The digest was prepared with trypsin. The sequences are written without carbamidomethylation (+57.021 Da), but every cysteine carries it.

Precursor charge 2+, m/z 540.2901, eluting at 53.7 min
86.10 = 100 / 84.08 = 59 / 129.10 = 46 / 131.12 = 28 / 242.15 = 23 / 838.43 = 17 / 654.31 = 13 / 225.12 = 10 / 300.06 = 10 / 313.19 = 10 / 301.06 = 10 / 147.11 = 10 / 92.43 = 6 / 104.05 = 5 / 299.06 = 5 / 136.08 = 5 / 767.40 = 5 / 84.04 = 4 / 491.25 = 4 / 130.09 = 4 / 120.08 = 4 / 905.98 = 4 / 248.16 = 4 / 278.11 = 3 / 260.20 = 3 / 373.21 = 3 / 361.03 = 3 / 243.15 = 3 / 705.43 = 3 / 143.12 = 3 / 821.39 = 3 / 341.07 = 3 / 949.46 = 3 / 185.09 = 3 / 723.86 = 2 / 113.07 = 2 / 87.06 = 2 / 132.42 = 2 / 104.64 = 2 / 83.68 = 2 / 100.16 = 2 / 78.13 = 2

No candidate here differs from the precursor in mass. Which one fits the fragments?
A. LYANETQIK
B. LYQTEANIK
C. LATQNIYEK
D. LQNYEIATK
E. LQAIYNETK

E
The b and y ion matches total 2 for A, 2 for B, 1 for C, 4 for D and 7 for E.

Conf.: very strong, 99%
What each peak is: 86.10 immonium L/I | 84.08 immonium K-NH3 | 129.10 y1-H2O | 242.15 b2 | 838.43 y7 | 654.31 y5 | 225.12 b2-NH3 | 313.19 b3 | 147.11 y1 | 136.08 immonium Y | 84.04 immonium E-H2O | 491.25 y4 | 130.09 y1-NH3 | 248.16 y2 | 278.11 internal YN | 949.46 y8-NH3 | 87.06 immonium N